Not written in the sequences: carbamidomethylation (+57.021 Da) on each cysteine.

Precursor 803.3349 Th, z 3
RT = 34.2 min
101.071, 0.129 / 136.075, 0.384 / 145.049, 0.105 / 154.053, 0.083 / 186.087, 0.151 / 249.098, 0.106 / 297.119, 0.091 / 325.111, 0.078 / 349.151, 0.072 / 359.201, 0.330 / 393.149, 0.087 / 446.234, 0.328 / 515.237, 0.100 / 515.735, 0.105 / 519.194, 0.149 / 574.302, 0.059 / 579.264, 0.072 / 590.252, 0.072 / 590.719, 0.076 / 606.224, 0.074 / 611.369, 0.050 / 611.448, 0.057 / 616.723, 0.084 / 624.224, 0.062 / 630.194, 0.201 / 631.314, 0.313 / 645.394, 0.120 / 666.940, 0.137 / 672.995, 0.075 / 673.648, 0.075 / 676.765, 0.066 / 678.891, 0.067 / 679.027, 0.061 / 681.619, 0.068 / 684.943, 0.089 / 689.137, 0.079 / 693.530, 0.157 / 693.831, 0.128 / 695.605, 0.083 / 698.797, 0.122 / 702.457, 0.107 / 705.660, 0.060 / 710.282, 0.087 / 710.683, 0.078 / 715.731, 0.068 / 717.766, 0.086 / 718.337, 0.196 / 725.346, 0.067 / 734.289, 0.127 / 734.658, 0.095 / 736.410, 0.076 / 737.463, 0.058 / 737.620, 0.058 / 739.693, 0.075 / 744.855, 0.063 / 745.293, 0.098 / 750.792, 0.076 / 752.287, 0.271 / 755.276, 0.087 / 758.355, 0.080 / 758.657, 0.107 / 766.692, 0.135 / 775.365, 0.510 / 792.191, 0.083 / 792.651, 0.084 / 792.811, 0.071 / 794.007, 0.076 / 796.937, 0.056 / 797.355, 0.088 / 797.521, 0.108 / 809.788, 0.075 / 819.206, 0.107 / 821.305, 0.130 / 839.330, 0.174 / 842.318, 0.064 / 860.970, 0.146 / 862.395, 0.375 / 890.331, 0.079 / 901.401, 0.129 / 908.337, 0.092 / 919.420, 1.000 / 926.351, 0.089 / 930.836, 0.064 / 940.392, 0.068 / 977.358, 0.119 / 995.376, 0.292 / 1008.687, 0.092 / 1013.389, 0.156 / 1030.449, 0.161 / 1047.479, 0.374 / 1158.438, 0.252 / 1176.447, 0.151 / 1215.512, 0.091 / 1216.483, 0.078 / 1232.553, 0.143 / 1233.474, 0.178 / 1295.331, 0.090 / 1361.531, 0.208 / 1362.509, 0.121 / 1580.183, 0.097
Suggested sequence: [Gln->pyro-Glu]-QHGSGSSQSSSYGQQGSGSGQSPSR
Match probability: 99%
Not ruled out: -
Monoisotopic mass: 2407.0021 Da
Matched intensity: 59%
Taxon: Homo sapiens
Residues the ladder does not order: Q1-H2, G3-S4, G5-S7, G20-Q21, P23-R25
Interpreted peaks: 101.071 is imm(Q), 136.075 is imm(Y), 145.049 is b3-NH3(2+), 186.087 is int GQ, 249.098 is b2, 349.151 is int YGQ, 359.201 is y3, 393.149 is b4, 446.234 is y4, 515.237 is y11-H2O(2+), 515.735 is y11-NH3(2+), 519.194 is b6-H2O, 579.264 is y12-H2O(2+), 606.224 is b7-H2O, 624.224 is b7, 631.314 is y6, 718.337 is y7, 734.289 is b8-H2O, 745.293 is b15(2+), 752.287 is b8, 775.365 is y8, 821.305 is b9-H2O, 839.330 is b9, 862.395 is y9, 901.401 is y10-H2O, 908.337 is b10-H2O, 919.420 is y10, 926.351 is b10, 995.376 is b11-H2O, 1013.389 is b11, 1030.449 is y11-NH3, 1047.479 is y11, 1158.438 is b12-H2O, 1176.447 is b12, 1215.512 is y13-NH3, 1232.553 is y13, 1233.474 is b13, 1361.531 is b14

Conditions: Biological source: Homo sapiens. Recorded for this sample: material: cultured cells; method: SILAC triplex (light, medium, heavy), Q Exactive HCD DDA; mixed cell types: embryonic stem cells, embryonic stem cell-derived MSC, bone marrow-derived MSC; extract: nuclear protein fraction; fraction: 10. Peptide fragmentation: HCD.